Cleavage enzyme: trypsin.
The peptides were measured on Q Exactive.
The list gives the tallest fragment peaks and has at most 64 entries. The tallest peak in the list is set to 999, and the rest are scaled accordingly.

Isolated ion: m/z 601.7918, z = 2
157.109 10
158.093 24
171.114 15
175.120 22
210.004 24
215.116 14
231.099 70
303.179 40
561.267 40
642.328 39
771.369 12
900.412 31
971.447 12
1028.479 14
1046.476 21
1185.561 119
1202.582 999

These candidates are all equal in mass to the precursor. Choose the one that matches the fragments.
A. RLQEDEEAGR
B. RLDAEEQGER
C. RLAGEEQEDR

A

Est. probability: 0.99
What each peak is: 157.11 -> y1-18, 158.09 -> y1-17, 175.12 -> y1, 215.12 -> y2-17, 303.18 -> y3, 561.27 -> y5, 642.33 -> b5, 771.37 -> b6, 900.41 -> b7, 971.45 -> b8, 1028.48 -> b9, 1046.48 -> y9, 1202.58 -> prec